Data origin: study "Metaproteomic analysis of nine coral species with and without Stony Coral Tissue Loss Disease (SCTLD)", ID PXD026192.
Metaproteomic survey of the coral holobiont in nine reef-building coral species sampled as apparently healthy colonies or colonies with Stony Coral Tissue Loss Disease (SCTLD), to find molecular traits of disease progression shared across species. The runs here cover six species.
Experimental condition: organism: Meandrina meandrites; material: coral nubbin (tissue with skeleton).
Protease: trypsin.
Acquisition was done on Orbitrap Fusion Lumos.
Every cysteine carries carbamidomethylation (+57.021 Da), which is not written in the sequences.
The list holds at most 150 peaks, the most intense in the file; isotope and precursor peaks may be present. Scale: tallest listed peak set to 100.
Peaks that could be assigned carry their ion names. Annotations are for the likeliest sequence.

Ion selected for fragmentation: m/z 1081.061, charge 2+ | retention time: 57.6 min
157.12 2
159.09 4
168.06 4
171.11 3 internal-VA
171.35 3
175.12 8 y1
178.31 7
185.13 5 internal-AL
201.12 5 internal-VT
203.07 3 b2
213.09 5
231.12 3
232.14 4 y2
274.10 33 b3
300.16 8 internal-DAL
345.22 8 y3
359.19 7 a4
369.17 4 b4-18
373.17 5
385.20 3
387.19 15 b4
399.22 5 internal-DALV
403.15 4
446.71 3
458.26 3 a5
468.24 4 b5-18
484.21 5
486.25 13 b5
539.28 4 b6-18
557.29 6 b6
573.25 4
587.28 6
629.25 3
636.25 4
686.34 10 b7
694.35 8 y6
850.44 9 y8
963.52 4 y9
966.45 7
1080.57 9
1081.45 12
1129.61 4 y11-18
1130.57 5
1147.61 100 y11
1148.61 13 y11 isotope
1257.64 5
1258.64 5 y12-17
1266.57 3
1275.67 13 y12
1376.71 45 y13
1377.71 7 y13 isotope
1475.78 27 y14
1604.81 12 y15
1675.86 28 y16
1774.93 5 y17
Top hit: SDALVAEVTQPSLGVGYEIGR
Match confidence: 99%
Close rivals: none close
Modified residues: none
Molecular formula: C94H153N25O33
Theoretical neutral mass: 2160.1063 Da
Observed mass: 2160.107 Da